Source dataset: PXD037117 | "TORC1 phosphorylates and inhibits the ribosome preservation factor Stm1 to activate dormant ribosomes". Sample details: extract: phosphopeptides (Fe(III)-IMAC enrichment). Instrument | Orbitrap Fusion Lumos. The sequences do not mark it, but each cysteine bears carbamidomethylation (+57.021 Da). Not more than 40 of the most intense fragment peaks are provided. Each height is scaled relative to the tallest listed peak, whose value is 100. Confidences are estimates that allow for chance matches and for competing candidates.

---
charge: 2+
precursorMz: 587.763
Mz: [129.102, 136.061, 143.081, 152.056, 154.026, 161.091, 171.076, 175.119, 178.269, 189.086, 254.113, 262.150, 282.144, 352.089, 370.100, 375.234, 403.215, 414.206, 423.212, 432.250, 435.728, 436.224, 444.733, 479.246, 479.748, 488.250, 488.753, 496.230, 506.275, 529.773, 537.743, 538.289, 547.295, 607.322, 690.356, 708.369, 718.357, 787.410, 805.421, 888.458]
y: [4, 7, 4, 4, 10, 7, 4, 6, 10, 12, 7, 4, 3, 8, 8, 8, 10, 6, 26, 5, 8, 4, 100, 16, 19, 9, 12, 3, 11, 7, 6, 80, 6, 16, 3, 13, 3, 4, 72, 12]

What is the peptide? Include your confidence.
TST(+79.97)PTTMLSR - 0.98

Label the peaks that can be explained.
- 175.119: y1+
- 262.150: y2+
- 375.234: y3+
- 506.275: y4+
- 607.322: y5+
- 708.369: y6+
- 805.421: y7+
- 403.215: y7++
- 189.086: b2+
- 370.100: b3+
- 690.356: y6-H2O+
- 787.410: y7-H2O+
- 888.458: y8-H3PO4+
- 444.733: y8-H3PO4++
- 171.076: b2-H2O+
- 352.089: b3-H2O+
- 161.091: a2+

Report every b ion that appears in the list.
b2 and b3.

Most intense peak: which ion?
At m/z 444.733: y8-H3PO4++, corresponding to the last 8 residues (TPTTMLSR), charge 2+ after loss of phosphoric acid.

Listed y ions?
y1, y2, y3, y4, y5, y6 and y7.

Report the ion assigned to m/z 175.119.
Ion y1+ is the peak at m/z 175.119: the last residue (R), charge 1+.